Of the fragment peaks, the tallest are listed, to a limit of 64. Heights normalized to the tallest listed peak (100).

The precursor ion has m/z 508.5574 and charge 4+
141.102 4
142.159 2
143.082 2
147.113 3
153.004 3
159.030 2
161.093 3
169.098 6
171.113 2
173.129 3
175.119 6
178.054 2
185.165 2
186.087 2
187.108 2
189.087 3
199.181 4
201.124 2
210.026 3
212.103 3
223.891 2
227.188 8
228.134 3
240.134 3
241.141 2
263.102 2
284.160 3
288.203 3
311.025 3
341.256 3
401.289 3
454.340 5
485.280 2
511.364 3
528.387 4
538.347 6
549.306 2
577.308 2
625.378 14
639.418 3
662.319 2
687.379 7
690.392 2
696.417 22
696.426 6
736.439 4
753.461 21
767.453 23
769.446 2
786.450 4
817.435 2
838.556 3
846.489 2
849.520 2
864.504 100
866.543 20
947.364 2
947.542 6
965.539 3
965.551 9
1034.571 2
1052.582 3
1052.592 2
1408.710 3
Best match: KLVIGQGGLLSTPAASHIIR - near certain, 99%
PTMs: none
Calculated monoisotopic mass: 2030.2000 Da
Precursor mass error: +0.2 ppm
Explained intensity: 78%
Cleavages seen: 16 of 19
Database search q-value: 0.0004
Order not shown by the fragments: K1-V3
Interpreted peaks: 864.504 y8; 767.453 y7; 696.417 y6; 753.461 b8; 866.543 b9; 625.378 y5; 965.551 y9; 947.542 y9-H2O; 538.347 y4; 175.119 y1; 169.098 internal PA; 454.340 b4; 141.102 internal PA-CO; 736.439 b8-NH3; 240.134 internal PAA; 511.364 b5; 1052.582 y10; 401.289 y3; 341.256 b3; 838.556 a9; 228.134 internal GGL; 189.087 internal ST; 161.093 internal ST-CO; 173.129 internal LS-CO; 639.418 b6; 288.203 y2; 143.082 internal AA; 201.124 internal LS; 849.520 b9-NH3; 171.113 internal IG; 186.087 internal GQ; 1034.571 y10-H2O; 846.489 y8-H2O; 577.308 internal PAASHI

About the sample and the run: The study's record names Chlamydomonas reinhardtii and Saccharomyces cerevisiae. The sample: material: cell lysate; medium: full medium with 2% glucose; extract: GFP-Trap co-immunoprecipitation, on-bead tryptic digest. Peptides were generated by digestion with trypsin. Acquisition instrument: Q Exactive HF. Fragments with a clear isotope pattern were recalculated as singly charged ions.